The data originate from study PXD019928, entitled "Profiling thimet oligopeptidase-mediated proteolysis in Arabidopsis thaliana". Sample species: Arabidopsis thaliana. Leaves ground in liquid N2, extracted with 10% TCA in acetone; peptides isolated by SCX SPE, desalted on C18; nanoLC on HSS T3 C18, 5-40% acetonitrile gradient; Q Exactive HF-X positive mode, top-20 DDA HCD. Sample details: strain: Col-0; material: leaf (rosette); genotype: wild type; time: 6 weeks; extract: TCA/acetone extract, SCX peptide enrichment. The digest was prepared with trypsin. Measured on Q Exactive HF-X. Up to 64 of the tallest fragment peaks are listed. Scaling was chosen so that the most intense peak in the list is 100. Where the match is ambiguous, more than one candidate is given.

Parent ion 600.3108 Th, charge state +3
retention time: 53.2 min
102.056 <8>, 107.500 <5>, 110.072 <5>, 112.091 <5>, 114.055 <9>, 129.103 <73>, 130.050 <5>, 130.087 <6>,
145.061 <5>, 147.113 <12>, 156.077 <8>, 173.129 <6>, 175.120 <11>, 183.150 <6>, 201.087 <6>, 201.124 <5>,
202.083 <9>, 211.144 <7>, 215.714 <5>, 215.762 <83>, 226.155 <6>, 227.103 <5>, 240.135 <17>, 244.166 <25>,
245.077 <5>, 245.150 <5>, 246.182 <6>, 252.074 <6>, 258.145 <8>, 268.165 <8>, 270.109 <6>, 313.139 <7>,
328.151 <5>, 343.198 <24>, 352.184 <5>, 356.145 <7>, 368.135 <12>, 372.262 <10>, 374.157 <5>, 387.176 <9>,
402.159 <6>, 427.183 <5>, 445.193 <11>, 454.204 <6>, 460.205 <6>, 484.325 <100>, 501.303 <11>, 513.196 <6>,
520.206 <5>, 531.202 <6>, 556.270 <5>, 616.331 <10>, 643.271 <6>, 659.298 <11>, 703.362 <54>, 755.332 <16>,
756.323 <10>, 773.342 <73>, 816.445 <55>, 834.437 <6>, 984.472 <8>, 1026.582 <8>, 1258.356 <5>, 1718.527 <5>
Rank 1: [+42.0106]-ASNSEKNPLLSDEKPK, 0.99
Modifications: acetylation on the N-terminus | Chemical formula: C76H127N21O29 | Monoisotopic mass: 1797.9109 Da | Mass error: -0.2 ppm | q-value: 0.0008 | Neutral mass: 1797.911 Da
Labelled peaks: 773.342 is b7; 129.103 is y1-H2O; 816.445 is y7; 703.362 is y6; 244.166 is y2; 240.135 is internal EK-H2O; 755.332 is b7-H2O; 147.113 is y1; 659.298 is b6; 445.193 is internal LSDE; 501.303 is y4; 616.331 is y5; 372.262 is y3; 756.323 is b7-NH3; 387.176 is b7 2+; 114.055 is b1; 202.083 is internal SN; 102.056 is imm(E); 1026.582 is y9; 258.145 is internal EK; 211.144 is internal PL; 834.437 is y15-H2O 2+; 513.196 is b5-H2O; 130.087 is y1-NH3; 183.150 is internal PL-CO; 201.087 is b2; 460.205 is internal SDEK; 173.129 is internal LS-CO; 226.155 is y2-H2O; 531.202 is b5; 402.159 is b4; 201.124 is internal LS; 427.183 is b8-NH3 2+; 352.184 is y6 2+; 245.077 is internal DE